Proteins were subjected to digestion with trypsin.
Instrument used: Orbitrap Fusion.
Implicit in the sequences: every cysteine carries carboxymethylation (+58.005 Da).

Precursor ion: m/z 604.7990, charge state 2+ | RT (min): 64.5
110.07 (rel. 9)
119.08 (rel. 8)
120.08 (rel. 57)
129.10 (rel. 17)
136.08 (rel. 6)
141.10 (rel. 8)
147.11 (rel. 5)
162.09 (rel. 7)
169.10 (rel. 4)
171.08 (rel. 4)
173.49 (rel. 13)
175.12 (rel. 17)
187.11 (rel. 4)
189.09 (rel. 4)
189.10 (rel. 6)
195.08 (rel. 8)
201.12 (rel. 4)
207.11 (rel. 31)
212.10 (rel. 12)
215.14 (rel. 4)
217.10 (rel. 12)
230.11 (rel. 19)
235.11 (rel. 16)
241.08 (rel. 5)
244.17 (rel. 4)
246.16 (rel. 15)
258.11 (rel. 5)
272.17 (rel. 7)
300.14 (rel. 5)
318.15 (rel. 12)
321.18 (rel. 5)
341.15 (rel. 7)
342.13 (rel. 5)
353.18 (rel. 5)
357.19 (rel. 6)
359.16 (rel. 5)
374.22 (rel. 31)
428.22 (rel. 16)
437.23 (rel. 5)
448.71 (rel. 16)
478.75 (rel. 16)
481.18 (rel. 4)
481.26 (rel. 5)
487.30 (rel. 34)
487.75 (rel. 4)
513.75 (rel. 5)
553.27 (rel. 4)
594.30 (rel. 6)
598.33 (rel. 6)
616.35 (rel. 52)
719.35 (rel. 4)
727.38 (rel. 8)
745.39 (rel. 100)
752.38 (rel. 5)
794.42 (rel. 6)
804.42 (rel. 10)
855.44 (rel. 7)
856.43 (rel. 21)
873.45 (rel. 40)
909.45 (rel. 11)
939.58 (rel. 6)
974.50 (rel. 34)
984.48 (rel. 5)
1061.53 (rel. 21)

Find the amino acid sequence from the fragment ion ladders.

The precursor at m/z 604.7990 with charge 2+ has a neutral mass of 1207.583 Da.

Take water plus a proton (19.018) as the start and read the y series from the C-terminus:
y1 175.12: +156.10 = R
y2 246.16: +71.04 = A
y3 374.22: +128.06 = Q
y4 487.30: +113.08 = L/I
y5 616.35: +129.05 = E
y6 745.39: +129.04 = E
y7 873.45: +128.06 = Q
y8 974.50: +101.05 = T
y9 1061.53: +87.03 = S
Step from the final y ion to the whole peptide (MH+): 147.06 = F

The match is FSTQEEIQAR (calculated mass 1207.583 Da). The masses do not tell L from I, so that choice is not read from the ladders.

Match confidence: 0.99
Fragment matches: 120.08 (Imm-F) | 171.08 (internal ST-H2O) | 175.12 (y1) | 189.09 (internal ST) | 207.11 (a2) | 212.10 (internal TQ-H2O) | 217.10 (b2-H2O) | 230.11 (internal TQ) | 235.11 (b2) | 246.16 (y2) | 258.11 (internal QE) | 318.15 (b3-H2O) | 341.15 (internal TQE-H2O) | 357.19 (y3-NH3) | 359.16 (internal TQE) | 374.22 (y3) | 428.22 (y7-H2O^2) | 437.23 (y7^2) | 478.75 (y8-H2O^2) | 487.30 (y4) | 487.75 (y8^2) | 598.33 (y5-H2O) | 616.35 (y5) | 727.38 (y6-H2O) | 745.39 (y6) | 855.44 (y7-H2O) | 856.43 (y7-NH3) | 873.45 (y7) | 974.50 (y8) | 1061.53 (y9)